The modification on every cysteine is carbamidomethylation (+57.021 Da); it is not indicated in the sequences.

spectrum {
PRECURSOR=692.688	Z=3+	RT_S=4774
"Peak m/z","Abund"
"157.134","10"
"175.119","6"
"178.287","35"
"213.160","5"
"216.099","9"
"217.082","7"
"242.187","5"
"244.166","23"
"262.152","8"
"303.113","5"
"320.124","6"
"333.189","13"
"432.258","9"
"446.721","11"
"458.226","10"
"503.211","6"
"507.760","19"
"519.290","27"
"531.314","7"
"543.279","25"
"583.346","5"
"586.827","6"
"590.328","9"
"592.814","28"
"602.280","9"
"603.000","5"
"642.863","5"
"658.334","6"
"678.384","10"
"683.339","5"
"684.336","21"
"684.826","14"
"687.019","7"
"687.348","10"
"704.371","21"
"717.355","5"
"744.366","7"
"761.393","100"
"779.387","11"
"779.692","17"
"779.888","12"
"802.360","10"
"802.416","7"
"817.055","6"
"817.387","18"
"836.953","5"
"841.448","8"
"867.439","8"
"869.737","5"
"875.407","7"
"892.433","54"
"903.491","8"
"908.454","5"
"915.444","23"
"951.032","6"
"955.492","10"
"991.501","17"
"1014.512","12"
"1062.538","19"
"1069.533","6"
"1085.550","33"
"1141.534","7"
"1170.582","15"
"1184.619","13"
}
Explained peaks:
175.119	y1
213.160	internal IV
217.082	b2
262.152	y2
303.113	internal MGN
333.189	y3
432.258	y4
446.721	y9^2+
503.211	b5
519.290	y5
590.328	y6
602.280	b6
687.348	y7-17
704.371	y7
744.366	y8-17
761.393	y8
802.360	b8
875.407	y9-17
892.433	y9
915.444	b9
991.501	y10
1014.512	b10
1062.538	y11
1085.550	b11
1184.619	b12
Shortlist:
1) TDSAQVAEIVAVMGNASVASR (confidence 99%)
Formula: C85H146N26O32S; Cleavages seen: 16 of 20; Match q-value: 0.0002; Protein: Uncharacterized protein YmgD (ymgD, P0AB46); Position in protein: 45-65; Observed mass: 2075.042 Da

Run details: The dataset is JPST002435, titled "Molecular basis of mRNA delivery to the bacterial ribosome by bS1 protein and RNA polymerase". The sample is from Escherichia coli. Sample conditions: fraction: peptide SEC fraction 8. The peptides result from digestion with trypsin. Spectra were acquired by HCD fragmentation; the instrument was Orbitrap Fusion Lumos.